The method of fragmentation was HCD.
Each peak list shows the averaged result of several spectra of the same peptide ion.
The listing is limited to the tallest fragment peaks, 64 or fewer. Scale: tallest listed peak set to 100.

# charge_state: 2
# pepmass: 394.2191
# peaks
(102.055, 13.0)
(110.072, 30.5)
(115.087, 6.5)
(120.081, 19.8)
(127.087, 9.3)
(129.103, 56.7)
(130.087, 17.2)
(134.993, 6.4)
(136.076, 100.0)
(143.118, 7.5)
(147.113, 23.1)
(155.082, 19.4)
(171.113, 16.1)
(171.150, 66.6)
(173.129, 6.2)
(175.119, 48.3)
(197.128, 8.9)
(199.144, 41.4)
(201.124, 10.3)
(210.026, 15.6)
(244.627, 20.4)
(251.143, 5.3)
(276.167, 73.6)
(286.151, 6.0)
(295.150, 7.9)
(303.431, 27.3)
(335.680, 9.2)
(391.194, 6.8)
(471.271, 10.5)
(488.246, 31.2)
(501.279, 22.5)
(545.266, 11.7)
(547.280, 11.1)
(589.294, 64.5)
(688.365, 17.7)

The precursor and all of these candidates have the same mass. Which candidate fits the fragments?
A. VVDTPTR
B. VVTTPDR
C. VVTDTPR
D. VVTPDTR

D, VVTPDTR. b and y ions with a match: 6 for A, 7 for B, 7 for C and 9 for D.

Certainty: 0.99
Ions assigned:
y(1): 175.119
y(2): 276.167
y(3): 391.194
y(4): 488.246
y(4)^2+: 244.627
y(5): 589.294
y(5)^2+: 295.150
y(6): 688.365
b(2): 199.144
y(6)-H2O^2+: 335.680
a(2): 171.150
VT-CO internal: 173.129
VT internal: 201.124